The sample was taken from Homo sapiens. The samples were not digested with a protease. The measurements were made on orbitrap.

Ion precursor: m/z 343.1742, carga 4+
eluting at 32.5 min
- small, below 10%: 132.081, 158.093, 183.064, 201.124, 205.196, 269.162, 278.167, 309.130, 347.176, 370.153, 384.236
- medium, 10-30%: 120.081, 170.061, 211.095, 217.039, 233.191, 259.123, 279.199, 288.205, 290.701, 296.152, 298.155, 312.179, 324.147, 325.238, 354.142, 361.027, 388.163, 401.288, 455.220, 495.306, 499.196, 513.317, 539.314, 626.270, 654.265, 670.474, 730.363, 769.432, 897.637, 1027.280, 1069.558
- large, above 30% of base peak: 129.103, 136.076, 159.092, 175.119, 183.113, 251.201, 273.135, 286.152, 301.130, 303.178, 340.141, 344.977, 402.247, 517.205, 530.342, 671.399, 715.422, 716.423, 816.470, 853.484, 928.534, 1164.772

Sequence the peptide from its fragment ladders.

Charge 4+ and m/z 343.1742 put the neutral mass of the precursor at 1368.668 Da.

Stepping through the y ions from the C-terminus, beginning from water plus a proton (19.018):
y1 175.119: +156.101 = R
y2 303.178: +128.059 = Q
y3 402.247: +99.069 = V
y4 530.342: +128.095 = K
y5 716.423: +186.081 = W
y6 853.484: +137.061 = H
y8 1069.558: +216.074 = tentatively C + L/I, or D + T, or E + S, order unknown
Gap between the last y ion and the whole peptide (MH+): 300.12 = tentatively H + Y, or N + W, order unknown

Here is the b series, read from the N-terminus and starting from a proton (1.007):
b2 301.130: +300.123 = tentatively H + Y, or N + W, order unknown
b3 388.163: +87.033 = S
b4 517.205: +129.042 = E
b5 654.265: +137.060 = H

Sequence with mass gaps: [gap 300.123]SEHWKVQR.

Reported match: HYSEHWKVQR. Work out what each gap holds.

300.123: HY, 300.122 by calculation
The peptide's calculated mass is 1368.669 Da.

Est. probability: 99%
Assigned peaks:
136.076 → immonium Y
158.093 → y(1)-NH3
159.092 → immonium W
175.119 → y(1)
273.135 → a(2)
286.152 → y(2)-NH3
296.152 → int HW-CO
301.130 → b(2)
303.178 → y(2)
324.147 → int HW
354.142 → int SEH
370.153 → b(3)-H2O
384.236 → y(3)-H2O
388.163 → b(3)
402.247 → y(3)
499.196 → b(4)-H2O
513.317 → y(4)-NH3
517.205 → b(4)
530.342 → y(4)
626.270 → a(5)
654.265 → b(5)
716.423 → y(5)
853.484 → y(6)
1069.558 → y(8)